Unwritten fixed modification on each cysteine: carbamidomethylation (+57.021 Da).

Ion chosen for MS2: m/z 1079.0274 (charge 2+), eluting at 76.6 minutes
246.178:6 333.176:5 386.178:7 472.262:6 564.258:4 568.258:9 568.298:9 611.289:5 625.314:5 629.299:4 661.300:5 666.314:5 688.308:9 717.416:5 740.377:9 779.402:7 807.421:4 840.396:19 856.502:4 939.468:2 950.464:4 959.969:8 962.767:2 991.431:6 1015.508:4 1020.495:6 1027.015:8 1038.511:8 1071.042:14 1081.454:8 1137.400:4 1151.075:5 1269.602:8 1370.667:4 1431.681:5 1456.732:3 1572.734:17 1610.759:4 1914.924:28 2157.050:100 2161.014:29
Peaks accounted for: precursor 2157.05, y17 1914.92, y7 840.40, y14-NH3 1572.73, b5 568.30, b6 625.31, y8 939.47
Putative peptide: EIPIDGYTTIDVSAGYTWR [0.90]
Mods: none; Molecular formula: C98H145N23O32; Error: -1.1 ppm; Source protein: Iron complex outermembrane recepter protein (SAMN05444388_10520, A0A1M5NI94); Position in protein: 683-701; Order not fixed by the main ion series: E1-I2, P3-D5, Y7-D11, S13-R19

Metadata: The origin of the sample is Flavobacterium johnsoniae. The digest was prepared with trypsin. Instrument: timsTOF Pro.